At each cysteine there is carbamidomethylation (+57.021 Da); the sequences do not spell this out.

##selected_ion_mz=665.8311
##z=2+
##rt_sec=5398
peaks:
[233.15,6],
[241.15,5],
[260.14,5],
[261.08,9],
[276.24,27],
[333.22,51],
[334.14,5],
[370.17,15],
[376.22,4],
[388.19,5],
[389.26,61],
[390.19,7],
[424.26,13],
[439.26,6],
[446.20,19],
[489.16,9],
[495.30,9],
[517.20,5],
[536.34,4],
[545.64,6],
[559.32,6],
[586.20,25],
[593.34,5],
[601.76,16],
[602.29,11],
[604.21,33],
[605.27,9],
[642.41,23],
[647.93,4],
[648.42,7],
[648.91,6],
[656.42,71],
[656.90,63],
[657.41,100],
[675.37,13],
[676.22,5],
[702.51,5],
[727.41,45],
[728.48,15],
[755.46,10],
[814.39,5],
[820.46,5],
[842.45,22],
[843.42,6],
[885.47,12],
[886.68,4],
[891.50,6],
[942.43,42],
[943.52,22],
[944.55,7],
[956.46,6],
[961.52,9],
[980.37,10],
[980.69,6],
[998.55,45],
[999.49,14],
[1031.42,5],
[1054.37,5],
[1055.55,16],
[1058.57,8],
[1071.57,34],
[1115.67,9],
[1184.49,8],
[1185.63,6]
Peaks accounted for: y2 = 333.22 | y3 = 446.20 | y4 = 517.20 | y6 = 727.41 | y7 = 842.45 | y8 = 943.52 | y9 = 1058.57 | y10 = 1115.67 | y11 2+ = 601.76 | b5 = 388.19 | b6 = 489.16 | b7 = 604.21 | b9 = 814.39 | b10 = 885.47 | b11 = 998.55 | b12 = 1184.49 | b5-H2O = 370.17 | b7-H2O = 586.20 | b11-H2O = 980.37 | precursor-H2O 2+ = 656.42 | b7 isotope = 605.27 | y6 isotope = 728.48 | y7 isotope = 843.42 | y8 isotope = 944.55 | b11 isotope = 999.49
Interpretation: GASGDTDPLAIWK - high
Chemical formula: C59H91N15O20
Error: -6.6 ppm
Protein: alpha-galactosidase (AB1Y20_004529, A0AB34IWG7)
Protein's organism: Prymnesium parvum
Observed mass: 1329.648 Da

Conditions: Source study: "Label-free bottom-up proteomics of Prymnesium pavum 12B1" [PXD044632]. Biological source: Prymnesium parvum. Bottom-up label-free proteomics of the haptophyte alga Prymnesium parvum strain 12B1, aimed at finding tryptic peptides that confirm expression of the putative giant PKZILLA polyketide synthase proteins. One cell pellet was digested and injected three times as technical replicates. Conditions of this sample: strain: 12B1; material: lyophilized cell pellet; extract: tryptic peptides (urea/SDS lysate). Peptides were produced with trypsin as the protease. MS/MS on Orbitrap Fusion, fragmentation by CID. The fragment scans are low resolution (about ±0.5 m/z).